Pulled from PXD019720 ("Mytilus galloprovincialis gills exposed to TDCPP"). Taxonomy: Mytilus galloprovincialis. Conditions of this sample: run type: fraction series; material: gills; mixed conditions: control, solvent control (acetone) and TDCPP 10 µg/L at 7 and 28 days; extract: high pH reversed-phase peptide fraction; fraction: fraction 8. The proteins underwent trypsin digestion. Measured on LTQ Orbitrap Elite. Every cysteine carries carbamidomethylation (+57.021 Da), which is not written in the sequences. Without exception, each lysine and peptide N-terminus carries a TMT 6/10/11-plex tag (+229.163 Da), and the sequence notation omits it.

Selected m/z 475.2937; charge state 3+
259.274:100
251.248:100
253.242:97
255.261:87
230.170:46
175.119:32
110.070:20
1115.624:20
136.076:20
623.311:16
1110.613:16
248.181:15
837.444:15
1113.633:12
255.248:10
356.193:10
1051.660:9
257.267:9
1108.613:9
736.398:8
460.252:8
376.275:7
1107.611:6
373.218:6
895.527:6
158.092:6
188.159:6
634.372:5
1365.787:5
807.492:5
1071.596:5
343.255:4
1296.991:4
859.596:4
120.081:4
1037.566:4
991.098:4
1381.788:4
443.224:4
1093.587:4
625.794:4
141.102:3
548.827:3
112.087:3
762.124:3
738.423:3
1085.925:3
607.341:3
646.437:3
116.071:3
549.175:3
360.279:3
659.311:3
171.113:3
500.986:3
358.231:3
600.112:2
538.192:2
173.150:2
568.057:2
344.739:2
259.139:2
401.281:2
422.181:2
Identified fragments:
- 175.119: y1 +R
- 373.218: y3 +PT
- 460.252: y4 +S
- 623.311: y5 +Y
- 736.398: y6 +L
- 837.444: y7 +T
- 344.739: b2²⁺ +KT
- 401.281: b3²⁺ +L
- 1051.660: b5 +YS
- 158.092: y1-NH3
- 259.139: y2-NH3
- 356.193: y3-NH3
- 443.224: y4-NH3
- 112.087: imm. R-NH3
- 136.076: imm. Y
- 230.170: cleaved tag
Ranking:
1) KTLYSPTR: 99%
Modifications: only the fixed ones | Molecular formula: C59[13C]8H112N14[15N]2O17 | Calculated mass: 1422.8600 Da | Mass error: -0.5 ppm | Share of listed intensity explained: 23% | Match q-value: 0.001 | Residues the ladder does not order: P6-T7